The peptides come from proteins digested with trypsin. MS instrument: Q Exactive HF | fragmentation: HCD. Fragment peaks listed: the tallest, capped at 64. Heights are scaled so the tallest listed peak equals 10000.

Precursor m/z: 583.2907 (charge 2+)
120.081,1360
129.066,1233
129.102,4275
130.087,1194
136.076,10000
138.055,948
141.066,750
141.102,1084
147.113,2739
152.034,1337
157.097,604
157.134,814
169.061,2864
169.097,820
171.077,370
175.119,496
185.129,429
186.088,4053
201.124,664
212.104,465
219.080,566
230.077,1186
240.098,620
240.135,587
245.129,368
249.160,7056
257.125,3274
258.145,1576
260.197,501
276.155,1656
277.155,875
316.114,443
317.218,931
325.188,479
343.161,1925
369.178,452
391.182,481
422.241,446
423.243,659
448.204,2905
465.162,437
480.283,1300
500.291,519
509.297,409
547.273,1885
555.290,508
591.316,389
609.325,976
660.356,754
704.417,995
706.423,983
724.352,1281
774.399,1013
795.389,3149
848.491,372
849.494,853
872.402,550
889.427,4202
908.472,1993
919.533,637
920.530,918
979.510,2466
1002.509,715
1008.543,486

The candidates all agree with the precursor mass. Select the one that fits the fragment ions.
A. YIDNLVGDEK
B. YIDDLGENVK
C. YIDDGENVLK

Answer: A, YIDNLVGDEK. Matched b and y ions stand at 10 for A, 5 for B and 6 for C.

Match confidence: near certain
Peak annotations: 147.11 [y1], 276.16 [y2], 391.18 [y3], 448.20 [y4], 547.27 [y5], 660.36 [y6], 774.40 [y7], 889.43 [y8], 1002.51 [y9], 277.16 [b2], 129.10 [y1-H2O], 130.09 [y1-NH3], 258.15 [y2-H2O], 249.16 [a2], 157.10 [int VG], 230.08 [int DN], 343.16 [int IDN], 136.08 [Imm-Y]